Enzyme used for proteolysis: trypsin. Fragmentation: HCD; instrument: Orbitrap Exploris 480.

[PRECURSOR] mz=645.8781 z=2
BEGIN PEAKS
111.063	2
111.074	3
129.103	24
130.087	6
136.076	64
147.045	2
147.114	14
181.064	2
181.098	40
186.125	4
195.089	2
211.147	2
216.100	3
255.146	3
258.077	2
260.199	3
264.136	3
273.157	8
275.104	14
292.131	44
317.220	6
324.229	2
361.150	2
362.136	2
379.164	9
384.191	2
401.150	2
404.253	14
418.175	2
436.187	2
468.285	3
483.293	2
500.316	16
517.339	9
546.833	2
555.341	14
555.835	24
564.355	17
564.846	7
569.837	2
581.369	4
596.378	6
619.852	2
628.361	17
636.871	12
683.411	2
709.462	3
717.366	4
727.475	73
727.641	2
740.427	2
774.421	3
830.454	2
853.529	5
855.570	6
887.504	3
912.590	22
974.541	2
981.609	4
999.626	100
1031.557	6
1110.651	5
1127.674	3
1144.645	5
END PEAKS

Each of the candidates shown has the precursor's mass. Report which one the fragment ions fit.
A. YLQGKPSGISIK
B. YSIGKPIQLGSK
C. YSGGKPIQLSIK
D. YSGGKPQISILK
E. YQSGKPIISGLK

(E)

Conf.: 99%
Identified fragments:
* 999.626 = y10
* 727.475 = y7
* 136.076 = imm. Y
* 292.131 = b2
* 129.103 = y1-H2O
* 555.835 = y11-NH3++
* 912.590 = y9
* 500.316 = y10++
* 275.104 = b2-NH3
* 404.253 = y4
* 555.341 = y11-H2O++
* 147.114 = y1
* 636.871 = parent-H2O++
* 379.164 = b3
* 517.339 = y5
* 273.157 = internal SGK
* 1031.557 = b10
* 855.570 = y8
* 317.220 = y3
* 130.087 = y1-NH3
* 1110.651 = y11-NH3
* 1144.645 = b11
* 981.609 = y10-H2O
* 186.125 = internal GK
* 581.369 = internal PIISGL
* 264.136 = a2
* 468.285 = internal PIISG
* 774.421 = b7
* 260.199 = y2
* 887.504 = b8
* 216.100 = internal QS
* 709.462 = y7-H2O
* 255.146 = internal SGK-H2O
* 324.229 = internal PII
* 436.187 = b4
* 418.175 = b4-H2O
* 211.147 = internal PI
* 362.136 = b3-NH3
* 361.150 = b3-H2O
* 974.541 = b9